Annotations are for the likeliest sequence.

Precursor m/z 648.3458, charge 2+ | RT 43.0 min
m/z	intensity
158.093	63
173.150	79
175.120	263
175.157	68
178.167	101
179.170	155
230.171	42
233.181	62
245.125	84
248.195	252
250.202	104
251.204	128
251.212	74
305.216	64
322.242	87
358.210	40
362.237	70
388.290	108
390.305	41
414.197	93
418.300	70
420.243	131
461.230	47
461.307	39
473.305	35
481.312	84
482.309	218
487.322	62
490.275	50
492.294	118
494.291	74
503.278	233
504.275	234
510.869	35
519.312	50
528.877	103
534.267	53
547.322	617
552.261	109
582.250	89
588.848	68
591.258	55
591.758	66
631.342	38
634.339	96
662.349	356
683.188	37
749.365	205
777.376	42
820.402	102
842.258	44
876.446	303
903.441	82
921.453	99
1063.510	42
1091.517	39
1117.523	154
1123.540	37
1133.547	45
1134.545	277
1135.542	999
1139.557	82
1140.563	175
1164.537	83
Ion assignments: 158.093 (y1-NH3) | 175.120 (y1) | 245.125 (y2-NH3) | 305.216 (cleaved tag) | 358.210 (y3-NH3) | 420.243 (b1) | 519.312 (b2) | 547.322 (y5) | 634.339 (b3) | 662.349 (y6) | 749.365 (b4) | 777.376 (y7) | 820.402 (b5) | 876.446 (y8) | 903.441 (b6-H2O) | 921.453 (b6)
Best hit: [+304.2071]-DVDDATLSR
Est. probability: 0.99
Chemical formula: C47[13C]7H91N13[15N]2O21; Calculated monoisotopic mass: 1294.6689 Da; Precursor error: +6.2 ppm; Intensity explained: 33%; Bonds covered: 7 of 8; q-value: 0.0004; Organism: Mus musculus; Neutral mass: 1294.677 Da

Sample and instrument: organism=Mus musculus. Recorded for this sample: run type: fraction series; material: cerebellum; fraction: 20. Peptides were generated by digestion with trypsin. Acquired on Orbitrap Exploris 480 with HCD.